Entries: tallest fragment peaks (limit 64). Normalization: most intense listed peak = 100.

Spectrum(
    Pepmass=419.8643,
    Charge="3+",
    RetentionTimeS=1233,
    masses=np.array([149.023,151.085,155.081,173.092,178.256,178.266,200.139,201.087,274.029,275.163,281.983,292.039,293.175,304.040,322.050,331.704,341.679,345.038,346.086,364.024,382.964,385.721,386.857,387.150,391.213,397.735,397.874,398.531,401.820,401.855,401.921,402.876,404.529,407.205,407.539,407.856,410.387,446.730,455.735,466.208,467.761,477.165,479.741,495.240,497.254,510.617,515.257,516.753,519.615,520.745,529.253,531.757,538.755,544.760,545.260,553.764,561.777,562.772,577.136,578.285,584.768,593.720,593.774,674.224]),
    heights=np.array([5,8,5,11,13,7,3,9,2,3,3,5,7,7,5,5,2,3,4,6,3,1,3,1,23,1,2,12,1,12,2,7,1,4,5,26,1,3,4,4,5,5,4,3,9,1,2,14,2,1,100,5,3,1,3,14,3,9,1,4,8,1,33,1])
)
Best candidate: AEM[Oxidation]EVKRESY
Match confidence: almost certain, 99%
Mods: oxidation on M3
Calculated mass: 1256.5707 Da
Precursor error: +0.3 ppm
Matched intensity: 49%
Cleavages seen: 7 of 9
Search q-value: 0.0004
Species: Homo sapiens
Neutral mass: 1256.571 Da
Matched peaks:
  341.679 y5++
  391.213 y6++ +V
  455.735 y7++ +E
  529.253 y8++ +M[Oxidation]
  593.774 y9++ +E
  201.087 b2 +AE
  477.165 b4 +M[Oxidation]E
  495.240 b8++
  538.755 b9++ +S
  446.730 y7-H2O++
  497.254 y8-CH4SO++
  561.777 y9-CH4SO++
  584.768 y9-H2O++
  173.092 a2
  398.531 prec-CH4SO+++

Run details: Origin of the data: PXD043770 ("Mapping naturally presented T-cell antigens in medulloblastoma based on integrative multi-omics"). This one is from Homo sapiens. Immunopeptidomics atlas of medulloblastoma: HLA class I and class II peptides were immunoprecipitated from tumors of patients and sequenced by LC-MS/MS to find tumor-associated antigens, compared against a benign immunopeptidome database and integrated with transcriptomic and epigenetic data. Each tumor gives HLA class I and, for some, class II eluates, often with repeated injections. Sample details: material: brain tumor tissue; clinical group: medulloblastoma; extract: HLA class I immunoprecipitation (W6/32). No protease was used to prepare these peptides. Precursors were fragmented using CID; instrument: Orbitrap Fusion Lumos.